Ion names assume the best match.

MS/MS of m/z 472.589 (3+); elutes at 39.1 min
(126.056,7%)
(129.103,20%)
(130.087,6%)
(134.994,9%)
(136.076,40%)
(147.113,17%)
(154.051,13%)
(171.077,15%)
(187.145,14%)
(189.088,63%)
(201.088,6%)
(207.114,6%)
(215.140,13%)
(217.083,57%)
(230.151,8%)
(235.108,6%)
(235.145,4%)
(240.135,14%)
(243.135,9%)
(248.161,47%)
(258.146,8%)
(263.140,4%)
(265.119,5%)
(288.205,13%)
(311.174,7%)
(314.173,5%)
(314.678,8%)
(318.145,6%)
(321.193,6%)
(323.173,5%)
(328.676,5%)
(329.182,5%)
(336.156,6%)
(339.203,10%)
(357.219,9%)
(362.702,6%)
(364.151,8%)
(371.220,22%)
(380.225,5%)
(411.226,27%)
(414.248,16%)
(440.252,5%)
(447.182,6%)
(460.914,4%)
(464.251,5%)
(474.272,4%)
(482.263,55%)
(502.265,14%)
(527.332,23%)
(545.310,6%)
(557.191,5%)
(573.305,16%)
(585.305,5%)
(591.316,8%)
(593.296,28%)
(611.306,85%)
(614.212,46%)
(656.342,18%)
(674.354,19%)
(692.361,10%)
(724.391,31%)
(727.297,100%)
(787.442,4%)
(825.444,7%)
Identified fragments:
147.113 y1
248.161 y2
411.226 y3
482.263 y4
611.306 y5
724.391 y6
362.702 y6++
825.444 y7
258.146 b2
357.219 b3
591.316 b5
692.361 b6
129.103 y1-H2O
130.087 y1-NH3
464.251 y4-H2O
593.296 y5-H2O
240.135 b2-H2O
339.203 b3-H2O
502.265 b4-H2O
573.305 b5-H2O
674.354 b6-H2O
787.442 b7-H2O
230.151 a2
187.145 internal TL-CO
201.088 internal EA
207.114 internal YA-CO
215.140 internal TL
235.108 internal YA
235.145 internal VY-CO
243.135 internal LE
263.140 internal VY
265.119 internal YT
314.173 internal LEA
318.145 internal YAT-H2O
336.156 internal YAT
364.151 internal EAY
136.076 imm. Y
Call: EKVYATLEAYTK
Confidence in the match: 0.99
Modified residues: none
Chemical formula: C65H102N14O21
Protein: Retinoic acid receptor RXR-gamma (RXRG, P48443)
Taxon: Homo sapiens
Order not shown by the fragments: E1-K2, Y4-A5

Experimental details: In terms of species, the sample is from Homo sapiens. Protease for the digest: trypsin. Fragmentation technique: HCD.